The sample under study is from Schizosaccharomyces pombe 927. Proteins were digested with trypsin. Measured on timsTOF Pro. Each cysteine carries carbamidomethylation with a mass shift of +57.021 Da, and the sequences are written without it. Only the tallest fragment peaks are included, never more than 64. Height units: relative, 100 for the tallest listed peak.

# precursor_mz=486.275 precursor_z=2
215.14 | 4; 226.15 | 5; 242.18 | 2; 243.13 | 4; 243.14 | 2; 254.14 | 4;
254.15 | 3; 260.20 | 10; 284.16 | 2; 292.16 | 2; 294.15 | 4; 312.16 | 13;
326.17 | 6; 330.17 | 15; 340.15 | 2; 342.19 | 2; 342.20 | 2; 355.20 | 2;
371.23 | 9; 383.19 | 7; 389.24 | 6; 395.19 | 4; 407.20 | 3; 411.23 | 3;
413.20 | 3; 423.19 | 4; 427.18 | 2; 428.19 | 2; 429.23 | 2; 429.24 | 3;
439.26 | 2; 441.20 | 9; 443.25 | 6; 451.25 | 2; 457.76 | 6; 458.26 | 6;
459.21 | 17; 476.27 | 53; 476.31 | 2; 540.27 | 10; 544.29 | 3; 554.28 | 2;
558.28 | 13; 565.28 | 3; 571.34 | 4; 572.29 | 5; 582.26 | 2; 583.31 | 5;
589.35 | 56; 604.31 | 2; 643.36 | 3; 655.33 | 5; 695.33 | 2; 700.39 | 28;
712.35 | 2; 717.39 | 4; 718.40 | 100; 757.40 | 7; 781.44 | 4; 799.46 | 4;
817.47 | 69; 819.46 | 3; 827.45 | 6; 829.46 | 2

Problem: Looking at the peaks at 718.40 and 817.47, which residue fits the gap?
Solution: Subtraction gives 99.07, which matches the residue mass of valine (V) (99.07).

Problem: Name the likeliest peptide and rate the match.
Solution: GPVEISELK 99%

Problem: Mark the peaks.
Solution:
226.15 a3
254.15 b3
260.20 y2
312.16 int. EIS-H2O
326.17 int. PVE
330.17 int. EIS
342.20 int. VEI
355.20 a4
371.23 y3-H2O
383.19 b4
389.24 y3
439.26 int. PVEI
443.25 int. ISEL
457.76 y8 2+
458.26 y4-H2O
459.21 int. EISE
476.27 y4
571.34 y5-H2O
583.31 b6
589.35 y5
655.33 int. PVEISE
700.39 y6-H2O
712.35 b7
718.40 y6
799.46 y7-H2O
817.47 y7

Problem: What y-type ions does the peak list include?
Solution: y2, y3, y4, y5, y6, y7 and y8.

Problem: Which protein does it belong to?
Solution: Ubiquinone biosynthesis protein coq11, mitochondrial (coq11, O74482), residues 257 to 265.

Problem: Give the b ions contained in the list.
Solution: b3, b4, b6 and b7.